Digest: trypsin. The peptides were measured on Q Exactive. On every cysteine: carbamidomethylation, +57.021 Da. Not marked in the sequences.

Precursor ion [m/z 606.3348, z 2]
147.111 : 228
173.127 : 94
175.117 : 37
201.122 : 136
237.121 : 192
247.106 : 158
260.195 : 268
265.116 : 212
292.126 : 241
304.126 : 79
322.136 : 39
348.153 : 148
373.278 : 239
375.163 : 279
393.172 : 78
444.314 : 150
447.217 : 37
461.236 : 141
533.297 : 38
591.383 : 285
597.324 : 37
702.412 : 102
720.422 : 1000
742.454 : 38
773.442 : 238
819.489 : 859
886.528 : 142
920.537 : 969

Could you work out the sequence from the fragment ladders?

The precursor at m/z 606.3348, charge 2+, has a neutral mass of 1210.655 Da.

The y-ion series, read from the C-terminus, with a start of 19.018 (water plus a proton):
y1 147.111: +128.093 = K
y2 260.195: +113.084 = L/I
y3 373.278: +113.083 = L/I
y4 444.314: +71.036 = A
y5 591.383: +147.069 = F
y6 720.422: +129.039 = E
y7 819.489: +99.067 = V
y8 920.537: +101.048 = T
Subtract the last y ion from the whole peptide (MH+): 291.13 = perhaps Q + Y (order unknown)

The b series is read from the N-terminus and starts from a proton (1.007):
b 292.126: +291.119 = perhaps Q + Y (order unknown)
b 393.172: +101.046 = T

Together the steps give [291.119 Da]TVEFALLK, with each open stretch written as its mass. Each L may be isoleucine.

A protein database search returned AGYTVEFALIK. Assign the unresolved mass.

- AGY: calculated 291.122, observed 291.119
Its calculated mass is 1210.660 Da, and the precursor gives 1210.655.

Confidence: 0.99
Identified fragments:
147.111,y1
173.127,TV-CO internal
201.122,TV internal
237.121,YT-CO internal
247.106,YT-H2O internal
260.195,y2
265.116,YT internal
292.126,b3
304.126,GYT-H2O internal
322.136,GYT internal
348.153,EFA internal
373.278,y3
375.163,b4-H2O
393.172,b4
444.314,y4
447.217,VEFA internal
461.236,EFAL internal
533.297,y9-H2O^2+
591.383,y5
597.324,p-H2O^2+
702.412,y6-H2O
720.422,y6
819.489,y7
920.537,y8